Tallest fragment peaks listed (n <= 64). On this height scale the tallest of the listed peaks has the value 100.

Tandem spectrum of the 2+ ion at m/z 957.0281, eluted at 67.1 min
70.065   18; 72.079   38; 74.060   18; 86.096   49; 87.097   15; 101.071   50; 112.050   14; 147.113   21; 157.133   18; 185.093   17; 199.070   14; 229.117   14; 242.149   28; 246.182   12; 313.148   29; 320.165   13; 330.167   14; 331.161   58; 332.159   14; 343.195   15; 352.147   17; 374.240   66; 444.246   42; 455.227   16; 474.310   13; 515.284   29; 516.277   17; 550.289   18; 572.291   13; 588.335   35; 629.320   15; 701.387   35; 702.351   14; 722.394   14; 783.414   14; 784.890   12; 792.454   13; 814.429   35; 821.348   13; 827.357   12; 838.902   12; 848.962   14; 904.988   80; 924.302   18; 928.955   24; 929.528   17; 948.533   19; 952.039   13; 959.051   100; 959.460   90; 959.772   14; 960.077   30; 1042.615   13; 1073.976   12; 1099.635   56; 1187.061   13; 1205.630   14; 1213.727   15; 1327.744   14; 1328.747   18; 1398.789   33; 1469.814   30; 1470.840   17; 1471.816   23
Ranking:
  TTQIAADLGLDIIDVQVK 99%
Formula: C84H145N21O29 | Calculated mass: 1912.0517 Da | Error: -5.3 ppm | Intensity explained: 45% | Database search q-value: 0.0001 | Source protein: Protein HflC (hflC, G4T2J7) | Observed mass: 1912.042 Da | Order not shown by the fragments: T1-Q3, D7-L8, D11-I13, D14-V15
Fragment matches:
| m/z | ion |
|---|---|
| 147.113 | y1 |
| 246.182 | y2 |
| 374.240 | y3 |
| 588.335 | y5 |
| 929.528 | y8 |
| 1042.615 | y9 |
| 1099.635 | y10 |
| 1327.744 | y12 |
| 1398.789 | y13 |
| 1469.814 | y14 |
| 331.161 | b3 |
| 444.246 | b4 |
| 515.284 | b5 |
| 814.429 | b8 |
| 185.093 | b2-H2O |
| 313.148 | b3-H2O |
| 74.060 | a1 |
| 948.533 | precursor-NH3(2+) |
| 343.195 | internal-TQI |
| 72.079 | V immonium |
| 86.096 | L/I immonium |
| 101.071 | Q immonium |
| 1328.747 | y12 iso1 |

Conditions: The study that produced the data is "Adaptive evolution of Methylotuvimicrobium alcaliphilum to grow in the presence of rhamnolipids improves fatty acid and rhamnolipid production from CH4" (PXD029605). The origin of the sample is Methylotuvimicrobium alcaliphilum 20Z. Experimental condition: material: cells; medium: Pi medium with methane. Cleavage enzyme: trypsin. Instrument for these spectra: 6550 iFunnel Q-TOF LC/MS.